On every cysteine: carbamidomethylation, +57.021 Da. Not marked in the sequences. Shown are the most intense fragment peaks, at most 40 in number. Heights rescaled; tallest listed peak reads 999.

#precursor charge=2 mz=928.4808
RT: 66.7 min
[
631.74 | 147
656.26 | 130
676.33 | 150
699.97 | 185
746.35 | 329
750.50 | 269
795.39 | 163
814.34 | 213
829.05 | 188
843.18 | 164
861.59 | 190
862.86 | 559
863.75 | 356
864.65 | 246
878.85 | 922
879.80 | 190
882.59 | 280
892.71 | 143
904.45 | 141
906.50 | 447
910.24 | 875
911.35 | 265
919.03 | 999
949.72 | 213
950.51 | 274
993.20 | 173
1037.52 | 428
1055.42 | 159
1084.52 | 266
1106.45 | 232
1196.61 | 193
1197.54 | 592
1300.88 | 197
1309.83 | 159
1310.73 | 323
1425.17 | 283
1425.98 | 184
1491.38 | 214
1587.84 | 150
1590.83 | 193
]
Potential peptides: {"VPAYDLCSAESANLVLK[Label:13C(6)]": 0.99}
Molecular formula: C75[13C]6H132N20O27S
Mass error: -1.2 ppm
Matched intensity: 41%
Backbone bonds with an ion: 7 of 16
Source protein: von Willebrand factor A domain-containing protein 5A (Vwa5a, Q99KC8)
Location: 639-655
Taxon: Mus musculus
Neutral mass: 1854.947 Da
Order taken from the database: P2-D5, A9-E10, S11-V15, L16-K17
Peak labels: y7 at 750.50; y9 at 950.51; y10 at 1037.52; y11 at 1197.54; y12 at 1310.73; y16²⁺ at 878.85; b8 at 906.50; b10 at 1106.45; b15 at 1590.83; y8-H2O at 861.59; p-H2O²⁺ at 919.03

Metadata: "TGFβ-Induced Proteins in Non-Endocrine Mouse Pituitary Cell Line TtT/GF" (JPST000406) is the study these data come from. The material is from Mus musculus. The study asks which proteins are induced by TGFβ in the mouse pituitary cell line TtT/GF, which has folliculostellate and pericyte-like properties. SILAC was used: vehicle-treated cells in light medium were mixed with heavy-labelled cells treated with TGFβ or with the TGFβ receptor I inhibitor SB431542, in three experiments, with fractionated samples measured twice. The sample: strain: TtT/GF; material: cultured cells; silac mix: vehicle (light) and SB431542 TGFβ receptor I inhibitor (heavy); fraction: fraction 3. Digestion protease: trypsin. Mass spectrometer: LTQ Orbitrap. MS2 resolution: low (0.5 m/z tolerance).